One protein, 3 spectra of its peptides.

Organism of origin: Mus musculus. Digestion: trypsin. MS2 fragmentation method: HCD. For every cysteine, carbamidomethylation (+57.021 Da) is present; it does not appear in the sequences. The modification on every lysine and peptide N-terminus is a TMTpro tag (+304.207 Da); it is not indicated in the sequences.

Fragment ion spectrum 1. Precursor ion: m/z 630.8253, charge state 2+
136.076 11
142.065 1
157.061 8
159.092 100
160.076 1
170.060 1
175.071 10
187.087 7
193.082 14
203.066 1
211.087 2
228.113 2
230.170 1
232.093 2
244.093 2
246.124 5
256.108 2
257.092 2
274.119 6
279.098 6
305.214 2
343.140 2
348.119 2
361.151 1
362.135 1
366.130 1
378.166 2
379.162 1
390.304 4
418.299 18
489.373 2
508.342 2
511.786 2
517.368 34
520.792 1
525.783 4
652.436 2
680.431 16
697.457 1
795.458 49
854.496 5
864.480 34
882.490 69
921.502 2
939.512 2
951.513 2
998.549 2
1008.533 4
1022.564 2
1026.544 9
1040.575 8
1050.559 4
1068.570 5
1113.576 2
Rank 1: LVYDSWSS
Conf.: 0.99
Also possible: none found
Peak labels:
159.092 → immonium W
882.490 → b5
795.458 → b4
517.368 → b2
864.480 → b5-H2O
418.299 → b1
680.431 → b3
193.082 → y2
136.076 → immonium Y
175.071 → y2-H2O
1040.575 → a6
279.098 → internal YD
274.119 → internal SW
854.496 → a5
1068.570 → b6
246.124 → internal SW-CO
1050.559 → b6-H2O
390.304 → a1
348.119 → internal YDS-H2O
305.214 → intact tag
256.108 → internal SW-H2O
489.373 → a2
652.436 → a3
378.166 → internal VYD
361.151 → y3-H2O
203.066 → internal DS
379.162 → y3
366.130 → internal YDS

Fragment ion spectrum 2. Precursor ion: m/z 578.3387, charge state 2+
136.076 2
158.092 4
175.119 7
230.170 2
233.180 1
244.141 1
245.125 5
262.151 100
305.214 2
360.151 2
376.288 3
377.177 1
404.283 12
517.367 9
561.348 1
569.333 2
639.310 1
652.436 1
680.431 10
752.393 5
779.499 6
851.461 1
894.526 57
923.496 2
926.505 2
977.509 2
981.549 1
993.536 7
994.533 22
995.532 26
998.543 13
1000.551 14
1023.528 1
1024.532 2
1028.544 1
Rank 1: VLYVDSR
Conf.: 0.99
Also possible: none found
Peak labels:
262.151 → y2
894.526 → b5
404.283 → b1
680.431 → b3
517.367 → b2
175.119 → y1
779.499 → b4
752.393 → y6
245.125 → y2-NH3
158.092 → y1-NH3
376.288 → a1
569.333 → parent-H2O++
136.076 → immonium Y
305.214 → intact tag
360.151 → y3-NH3
244.141 → y2-H2O
639.310 → y5
377.177 → y3
981.549 → b6
652.436 → a3

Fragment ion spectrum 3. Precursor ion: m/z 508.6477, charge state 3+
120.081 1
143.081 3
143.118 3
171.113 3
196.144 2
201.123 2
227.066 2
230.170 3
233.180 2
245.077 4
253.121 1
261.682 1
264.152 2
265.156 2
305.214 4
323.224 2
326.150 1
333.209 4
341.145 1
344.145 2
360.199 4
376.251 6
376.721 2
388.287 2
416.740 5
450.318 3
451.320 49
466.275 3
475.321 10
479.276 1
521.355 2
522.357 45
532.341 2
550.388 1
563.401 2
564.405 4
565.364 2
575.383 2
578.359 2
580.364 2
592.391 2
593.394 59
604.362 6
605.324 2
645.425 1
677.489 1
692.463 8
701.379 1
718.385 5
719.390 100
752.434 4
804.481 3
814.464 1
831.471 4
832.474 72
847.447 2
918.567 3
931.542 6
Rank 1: AVEDLVAAK
Conf.: 0.99
Also possible: none found
Peak labels:
719.390 → b4
832.474 → b5
593.394 → y3
451.320 → y1
522.357 → y2
475.321 → b2
692.463 → y4
931.542 → b6
376.251 → b1
604.362 → b3
305.214 → intact tag
245.077 → internal ED
804.481 → a5
171.113 → internal VA
143.081 → internal AA
143.118 → internal VA-CO
227.066 → internal ED-H2O
344.145 → internal VED
575.383 → y3-H2O
261.682 → y2++
814.464 → b5-H2O
701.379 → b4-H2O

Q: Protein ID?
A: Ketimine reductase mu-crystallin (Crym, O54983).

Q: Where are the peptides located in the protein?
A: VLYVDSR (244-250), AVEDLVAAK (295-303), LVYDSWSS (304-311).

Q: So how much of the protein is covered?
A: 24 of its 313 residues (8%).